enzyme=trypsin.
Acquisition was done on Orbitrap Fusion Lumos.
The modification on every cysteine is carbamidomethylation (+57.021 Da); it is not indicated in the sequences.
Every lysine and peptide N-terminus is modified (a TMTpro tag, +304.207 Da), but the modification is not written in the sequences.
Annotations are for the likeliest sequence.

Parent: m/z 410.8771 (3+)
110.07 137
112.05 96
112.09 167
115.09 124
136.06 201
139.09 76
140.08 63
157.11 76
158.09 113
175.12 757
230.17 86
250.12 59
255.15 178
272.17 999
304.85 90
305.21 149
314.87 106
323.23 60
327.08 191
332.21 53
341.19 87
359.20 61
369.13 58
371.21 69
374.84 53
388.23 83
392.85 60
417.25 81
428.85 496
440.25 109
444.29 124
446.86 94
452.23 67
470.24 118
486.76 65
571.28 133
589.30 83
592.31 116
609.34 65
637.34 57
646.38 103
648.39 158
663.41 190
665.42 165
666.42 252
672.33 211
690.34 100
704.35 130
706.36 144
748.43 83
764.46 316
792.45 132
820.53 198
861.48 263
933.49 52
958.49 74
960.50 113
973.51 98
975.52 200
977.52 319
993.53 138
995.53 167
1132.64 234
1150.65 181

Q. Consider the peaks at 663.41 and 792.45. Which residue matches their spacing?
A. Gap 129.04: glutamate (E), residue mass 129.04.

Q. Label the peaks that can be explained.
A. 175.12 [y1], 272.17 [y2], 663.41 [b3], 332.21 [b3^2+], 792.45 [b4], 157.11 [y1-H2O], 158.09 [y1-NH3], 255.15 [y2-NH3], 341.19 [y3-H3PO4], 470.24 [y4-H3PO4], 571.28 [y5-H3PO4], 672.33 [y6-H3PO4], 646.38 [b3-NH3], 861.48 [b5-H3PO4], 764.46 [a4], 112.09 [imm R-NH3], 305.21 [cleaved tag]

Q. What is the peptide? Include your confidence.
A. {"RTTES[Phospho]PR": "99%"}

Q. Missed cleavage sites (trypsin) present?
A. 1 found, after R1.

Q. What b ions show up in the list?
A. b3 and b4.